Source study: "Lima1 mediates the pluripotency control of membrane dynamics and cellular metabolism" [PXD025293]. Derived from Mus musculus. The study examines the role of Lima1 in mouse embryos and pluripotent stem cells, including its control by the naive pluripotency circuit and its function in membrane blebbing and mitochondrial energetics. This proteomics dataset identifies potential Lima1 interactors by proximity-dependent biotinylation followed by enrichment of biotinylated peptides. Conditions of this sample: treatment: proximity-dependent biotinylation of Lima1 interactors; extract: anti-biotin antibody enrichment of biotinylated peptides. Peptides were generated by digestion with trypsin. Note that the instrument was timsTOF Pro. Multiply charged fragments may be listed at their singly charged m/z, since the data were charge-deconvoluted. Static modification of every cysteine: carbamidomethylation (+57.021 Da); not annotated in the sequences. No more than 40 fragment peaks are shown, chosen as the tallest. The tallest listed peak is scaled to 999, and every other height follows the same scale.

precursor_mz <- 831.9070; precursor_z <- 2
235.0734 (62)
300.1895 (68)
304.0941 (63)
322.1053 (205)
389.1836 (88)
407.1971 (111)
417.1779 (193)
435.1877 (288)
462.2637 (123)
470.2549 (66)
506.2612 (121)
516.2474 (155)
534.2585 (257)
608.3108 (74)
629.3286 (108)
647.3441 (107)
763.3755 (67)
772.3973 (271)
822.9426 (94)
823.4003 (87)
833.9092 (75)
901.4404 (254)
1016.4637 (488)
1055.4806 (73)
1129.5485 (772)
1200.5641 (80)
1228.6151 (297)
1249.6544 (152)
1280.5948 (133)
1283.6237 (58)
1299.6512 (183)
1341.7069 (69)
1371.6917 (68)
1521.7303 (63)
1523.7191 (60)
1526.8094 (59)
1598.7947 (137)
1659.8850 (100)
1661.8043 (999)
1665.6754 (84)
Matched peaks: 235.0734 b2, 300.1895 internal SLV, 304.0941 b3-H2O, 322.1053 b3, 407.1971 a4, 417.1779 b4-H2O, 435.1877 b4, 462.2637 y4, 506.2612 a5, 516.2474 b5-H2O, 534.2585 b5, 608.3108 y5-NH3, 629.3286 b6-H2O, 647.3441 b6, 772.3973 y6, 823.4003 prec-NH3 2+, 901.4404 y7, 1016.4637 y8, 1129.5485 y9, 1228.6151 y10, 1341.7069 y11
Rank 1: SM[Oxidation]SLVLDEFYSSLR (secure)
Modifications: oxidation on M2
Theoretical neutral mass: 1661.7971 Da
Intensity explained: 61%
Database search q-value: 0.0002
Protein match: GPN-loop GTPase 1 (Gpn1, Q8VCE2)
Position in protein: 226-239
Neutral mass: 1661.799 Da
Order taken from the database: S1-M2, F9-Y10, S11-R14